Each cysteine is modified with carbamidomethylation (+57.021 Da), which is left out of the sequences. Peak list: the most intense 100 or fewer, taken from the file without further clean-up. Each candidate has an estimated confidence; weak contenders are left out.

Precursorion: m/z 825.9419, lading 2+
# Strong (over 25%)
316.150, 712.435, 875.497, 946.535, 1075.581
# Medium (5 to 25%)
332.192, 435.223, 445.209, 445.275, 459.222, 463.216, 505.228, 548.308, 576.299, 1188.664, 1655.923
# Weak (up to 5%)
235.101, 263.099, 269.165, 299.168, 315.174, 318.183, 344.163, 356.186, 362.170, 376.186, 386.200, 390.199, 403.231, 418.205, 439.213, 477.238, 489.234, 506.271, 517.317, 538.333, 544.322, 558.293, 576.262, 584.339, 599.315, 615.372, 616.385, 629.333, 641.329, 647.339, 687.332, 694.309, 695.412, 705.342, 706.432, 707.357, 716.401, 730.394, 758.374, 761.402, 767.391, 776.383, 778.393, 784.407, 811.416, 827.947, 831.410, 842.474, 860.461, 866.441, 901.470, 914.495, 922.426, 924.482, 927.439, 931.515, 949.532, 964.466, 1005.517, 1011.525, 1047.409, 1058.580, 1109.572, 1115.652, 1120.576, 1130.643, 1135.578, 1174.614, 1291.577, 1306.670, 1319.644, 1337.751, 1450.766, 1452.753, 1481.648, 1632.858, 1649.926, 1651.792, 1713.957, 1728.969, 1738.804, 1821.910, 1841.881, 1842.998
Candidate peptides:
  TVDFLEAYPGILGQK - 99%
PTMs: none | Error: +1.7 ppm | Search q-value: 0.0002 | Protein: Peroxisomal acyl-coenzyme A oxidase 3 (Acox3, Q9EPL9) | Residues: 485-499 | Taxon: Mus musculus | Measured neutral mass: 1649.869 Da
Peak annotations: [(299.17, "int LGQ"), (316.15, "b(3)"), (332.19, "y(3)"), (362.17, "int VDF"), (376.19, "int DFL"), (390.20, "int FLE"), (435.22, "a(4)"), (445.21, "b(4)-H2O"), (445.28, "y(4)"), (463.22, "b(4)"), (505.23, "int DFLE"), (548.31, "a(5)"), (558.29, "b(5)-H2O"), (576.30, "b(5)"), (615.37, "y(6)"), (687.33, "b(6)-H2O"), (695.41, "y(7)-NH3"), (705.34, "b(6)"), (712.44, "y(7)"), (758.37, "b(7)-H2O"), (776.38, "b(7)"), (875.50, "y(8)"), (946.54, "y(9)"), (1075.58, "y(10)"), (1188.66, "y(11)"), (1450.77, "y(13)")]

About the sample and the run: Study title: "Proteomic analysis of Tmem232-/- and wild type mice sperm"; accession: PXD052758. The sample was obtained from Mus musculus. Conditions of this sample: material: sperm from caudal epididymis; time: 8 weeks old; multiplexed genotypes: Tmem232 knockout and wild type. Digestion enzyme: trypsin. Instrument = timsTOF Pro. Fragment m/z values are singly charged equivalents where a charge could be assigned, and as recorded otherwise.